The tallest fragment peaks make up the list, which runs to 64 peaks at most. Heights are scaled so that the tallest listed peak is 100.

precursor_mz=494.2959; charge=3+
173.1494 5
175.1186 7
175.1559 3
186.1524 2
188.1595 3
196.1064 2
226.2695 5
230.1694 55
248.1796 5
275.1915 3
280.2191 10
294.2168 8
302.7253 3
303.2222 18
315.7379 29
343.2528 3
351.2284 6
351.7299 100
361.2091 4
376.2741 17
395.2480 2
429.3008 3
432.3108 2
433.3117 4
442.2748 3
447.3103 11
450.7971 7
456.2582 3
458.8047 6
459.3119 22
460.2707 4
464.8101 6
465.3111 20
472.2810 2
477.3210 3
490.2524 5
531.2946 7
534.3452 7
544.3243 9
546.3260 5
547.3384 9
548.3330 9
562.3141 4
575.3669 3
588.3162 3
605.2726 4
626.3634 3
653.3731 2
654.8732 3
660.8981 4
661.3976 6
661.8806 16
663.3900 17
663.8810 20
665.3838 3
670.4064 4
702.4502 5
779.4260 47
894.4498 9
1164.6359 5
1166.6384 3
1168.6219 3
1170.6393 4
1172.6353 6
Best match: (tmt)-K(tmt)N(deam)GGMGTK(tmt)
ID confidence: 99%
Close rivals: none
PTMs: a TMT 6/10/11-plex tag on the N-terminus, a TMT 6/10/11-plex tag on K1, deamidation on N2 and a TMT 6/10/11-plex tag on K8 | Formula: C55[13C]12H116N13[15N]3O18S | Theoretical neutral mass: 1479.8688 Da | Share of listed intensity explained: 45% | Backbone bonds with an ion: 6 of 7 | Taxon: Homo sapiens | Neutral mass: 1479.866 Da | Residues the ladder does not order: none
Peak identities: 351.7299 [b2++], 230.1694 [intact tag], 779.4260 [y6], 459.3119 [y2-H2O], 376.2741 [y1], 894.4498 [y7], 294.2168 [b1++], 534.3452 [y3], 702.4502 [b2], 477.3210 [y2], 665.3838 [y4]

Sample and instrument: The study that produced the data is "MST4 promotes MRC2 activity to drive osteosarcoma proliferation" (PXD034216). organism=Homo sapiens. Sample details: strain: SaOS-2; material: osteosarcoma cells; tmt mix: MST4 overexpression and empty vector control, three replicates each. Proteolysis: trypsin. The peptide ions were fragmented by HCD; the mass spectrometer was Orbitrap Fusion.